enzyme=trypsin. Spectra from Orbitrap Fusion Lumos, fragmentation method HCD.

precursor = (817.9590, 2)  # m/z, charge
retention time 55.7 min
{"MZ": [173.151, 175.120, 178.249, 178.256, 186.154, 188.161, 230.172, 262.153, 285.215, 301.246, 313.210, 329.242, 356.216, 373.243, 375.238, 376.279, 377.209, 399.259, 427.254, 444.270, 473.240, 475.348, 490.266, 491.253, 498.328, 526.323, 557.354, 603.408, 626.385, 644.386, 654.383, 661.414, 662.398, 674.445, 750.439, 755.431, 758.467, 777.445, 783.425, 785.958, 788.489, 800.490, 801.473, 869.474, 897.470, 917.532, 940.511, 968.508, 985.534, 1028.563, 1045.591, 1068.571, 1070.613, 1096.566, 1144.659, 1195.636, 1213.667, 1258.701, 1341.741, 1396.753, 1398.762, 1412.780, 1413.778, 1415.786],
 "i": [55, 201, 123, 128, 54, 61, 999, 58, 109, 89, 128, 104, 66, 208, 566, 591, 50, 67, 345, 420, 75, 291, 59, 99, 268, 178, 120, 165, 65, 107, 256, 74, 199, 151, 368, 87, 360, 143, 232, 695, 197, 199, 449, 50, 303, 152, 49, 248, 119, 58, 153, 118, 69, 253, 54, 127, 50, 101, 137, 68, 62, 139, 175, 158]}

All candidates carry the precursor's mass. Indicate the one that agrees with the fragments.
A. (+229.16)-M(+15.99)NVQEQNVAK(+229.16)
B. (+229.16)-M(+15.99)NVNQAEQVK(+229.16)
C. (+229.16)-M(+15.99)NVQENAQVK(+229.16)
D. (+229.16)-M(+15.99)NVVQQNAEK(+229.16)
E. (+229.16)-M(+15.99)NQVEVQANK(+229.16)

Best fit: C
Match counts for b and y ions: 8 for A, 8 for B, 11 for C, 6 for D and 7 for E.

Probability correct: 0.99
Interpreted peaks: 230.172 (intact tag); 376.279 (y1); 377.209 (b1); 427.254 (b2-CH4SO); 473.240 (b2-H2O); 475.348 (y2); 491.253 (b2); 526.323 (b3-CH4SO); 603.408 (y3); 654.383 (b4-CH4SO); 674.445 (y4); 783.425 (b5-CH4SO); 785.958 (parent-CH4SO(2+)); 788.489 (y5); 897.470 (b6-CH4SO); 917.532 (y6); 968.508 (b7-CH4SO); 1028.563 (y7-NH3); 1045.591 (y7); 1096.566 (b8-CH4SO); 1144.659 (y8); 1195.636 (b9-CH4SO); 1258.701 (y9)